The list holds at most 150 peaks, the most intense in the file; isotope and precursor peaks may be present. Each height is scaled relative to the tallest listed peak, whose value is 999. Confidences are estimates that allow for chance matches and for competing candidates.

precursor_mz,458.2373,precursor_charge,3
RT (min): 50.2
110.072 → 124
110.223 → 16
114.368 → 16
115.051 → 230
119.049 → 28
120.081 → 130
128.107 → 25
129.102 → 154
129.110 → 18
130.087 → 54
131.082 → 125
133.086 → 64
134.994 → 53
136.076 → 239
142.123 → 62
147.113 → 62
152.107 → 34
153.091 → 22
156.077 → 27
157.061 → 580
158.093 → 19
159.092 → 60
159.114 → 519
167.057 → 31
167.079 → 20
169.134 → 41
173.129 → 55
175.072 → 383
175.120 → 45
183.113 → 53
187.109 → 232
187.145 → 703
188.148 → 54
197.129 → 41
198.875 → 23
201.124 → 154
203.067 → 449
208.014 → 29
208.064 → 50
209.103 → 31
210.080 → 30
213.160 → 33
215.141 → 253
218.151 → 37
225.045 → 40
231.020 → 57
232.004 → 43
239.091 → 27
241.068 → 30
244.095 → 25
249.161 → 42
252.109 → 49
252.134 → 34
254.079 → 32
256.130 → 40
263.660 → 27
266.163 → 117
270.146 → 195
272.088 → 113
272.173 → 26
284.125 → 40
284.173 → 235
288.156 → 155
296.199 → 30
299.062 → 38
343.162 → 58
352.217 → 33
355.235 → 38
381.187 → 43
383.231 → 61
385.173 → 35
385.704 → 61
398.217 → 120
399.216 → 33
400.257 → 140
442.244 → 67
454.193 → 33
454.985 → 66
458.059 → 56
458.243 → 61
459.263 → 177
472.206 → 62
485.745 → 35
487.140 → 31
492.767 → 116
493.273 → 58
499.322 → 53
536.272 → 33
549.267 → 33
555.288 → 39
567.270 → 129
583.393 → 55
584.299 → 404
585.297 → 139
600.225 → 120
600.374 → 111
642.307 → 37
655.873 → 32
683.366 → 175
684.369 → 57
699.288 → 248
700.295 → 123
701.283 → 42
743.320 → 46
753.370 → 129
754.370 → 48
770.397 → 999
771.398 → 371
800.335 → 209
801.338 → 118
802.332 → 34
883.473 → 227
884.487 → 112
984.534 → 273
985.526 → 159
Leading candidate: SDSVTISVWNHK
Match confidence: firm
Alternatives: -
Molecular formula: C60H93N17O20
Error: +8.6 ppm
Explained intensity: 43%
Backbone bonds with an ion: 9 of 11
From protein: E3 ubiquitin-protein ligase SMURF2 (SMURF2, Q9HAU4)
Location: 72-83
Taxon: Homo sapiens
Measured neutral mass: 1371.690 Da
Order not fixed by the main ion series: S1-D2, S3-V4
Fragment assignments: 147.11 = y1 +K, 284.17 = y2 +H, 398.22 = y3 +N, 584.30 = y4 +W, 683.37 = y5 +V, 770.40 = y6 +S, 385.70 = y6^2, 883.47 = y7 +I, 442.24 = y7^2, 984.53 = y8 +T, 492.77 = y8^2, 203.07 = b2 +SD, 129.10 = y1-H2O, 130.09 = y1-NH3, 266.16 = y2-H2O, 381.19 = y3-NH3, 567.27 = y4-NH3, 753.37 = y6-NH3, 272.09 = b3-H2O, 472.21 = b5-H2O, 175.07 = a2, 270.15 = internal-SVT-H2O, 288.16 = internal-SVT, 110.07 = immonium H, 159.09 = immonium W, 493.27 = y8^2+i, 684.37 = y5+i, 754.37 = y6-NH3+i, 771.40 = y6+i

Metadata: The sample was sourced from Homo sapiens. The proteins underwent trypsin digestion. Ion dissociation was performed by HCD.